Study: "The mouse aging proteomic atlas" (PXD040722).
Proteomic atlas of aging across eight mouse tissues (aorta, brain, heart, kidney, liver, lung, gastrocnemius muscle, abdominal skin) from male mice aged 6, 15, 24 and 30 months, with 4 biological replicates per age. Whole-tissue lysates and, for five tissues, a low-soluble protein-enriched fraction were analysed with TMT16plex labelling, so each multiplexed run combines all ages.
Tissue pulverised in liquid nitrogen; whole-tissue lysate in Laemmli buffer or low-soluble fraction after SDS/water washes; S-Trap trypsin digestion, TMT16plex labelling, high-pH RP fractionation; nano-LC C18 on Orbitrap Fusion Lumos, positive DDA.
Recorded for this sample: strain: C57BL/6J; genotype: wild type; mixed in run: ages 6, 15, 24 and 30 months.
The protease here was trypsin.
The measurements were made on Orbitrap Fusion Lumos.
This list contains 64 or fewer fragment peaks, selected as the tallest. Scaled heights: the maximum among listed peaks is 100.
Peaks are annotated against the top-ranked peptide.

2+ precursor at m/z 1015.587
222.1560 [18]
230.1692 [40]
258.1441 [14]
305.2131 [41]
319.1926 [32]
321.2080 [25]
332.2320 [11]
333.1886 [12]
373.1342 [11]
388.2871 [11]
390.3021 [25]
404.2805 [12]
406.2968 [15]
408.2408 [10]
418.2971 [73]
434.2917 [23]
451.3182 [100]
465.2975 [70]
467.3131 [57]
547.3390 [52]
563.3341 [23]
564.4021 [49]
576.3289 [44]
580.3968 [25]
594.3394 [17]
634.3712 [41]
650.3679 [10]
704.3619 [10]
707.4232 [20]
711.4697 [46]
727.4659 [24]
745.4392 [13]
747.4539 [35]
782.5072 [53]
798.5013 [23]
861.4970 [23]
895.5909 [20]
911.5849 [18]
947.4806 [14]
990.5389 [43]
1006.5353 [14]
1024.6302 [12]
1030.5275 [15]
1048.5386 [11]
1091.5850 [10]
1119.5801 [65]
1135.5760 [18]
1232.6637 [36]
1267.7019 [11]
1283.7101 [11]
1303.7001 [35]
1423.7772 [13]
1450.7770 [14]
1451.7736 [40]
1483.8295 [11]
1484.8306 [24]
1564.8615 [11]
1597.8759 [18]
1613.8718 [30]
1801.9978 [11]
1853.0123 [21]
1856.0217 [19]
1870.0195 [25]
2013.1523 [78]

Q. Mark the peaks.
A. 451.3182 (y1) | 564.4021 (y2) | 727.4659 (y3) | 798.5013 (y4) | 911.5849 (y5) | 1283.7101 (y8) | 1483.8295 (y10) | 418.2971 (b1) | 547.3390 (b2) | 634.3712 (b3) | 747.4539 (b4) | 861.4970 (b5) | 990.5389 (b6) | 1119.5801 (b7) | 1232.6637 (b8) | 1303.7001 (b9) | 434.2917 (y1-NH3) | 576.3289 (y7-H2O++) | 390.3021 (a1) | 1091.5850 (a7) | 373.1342 (internal NEE) | 305.2131 (cleaved tag)

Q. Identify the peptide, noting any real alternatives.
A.
1) (+304.21)-IESLNEELAYLK(+304.21) (prob. 0.99)

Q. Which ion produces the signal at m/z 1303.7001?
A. The peak at m/z 1303.7001 is assigned to b9, which represents the first 9 residues (IESLNEELA), charge 1+.

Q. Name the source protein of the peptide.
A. Keratin, type I cytoskeletal 10 (Krt10, P02535), residues 271 to 282; number of other genes with the same peptide: 1.

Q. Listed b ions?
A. b1, b2, b3, b4, b5, b6, b7, b8 and b9.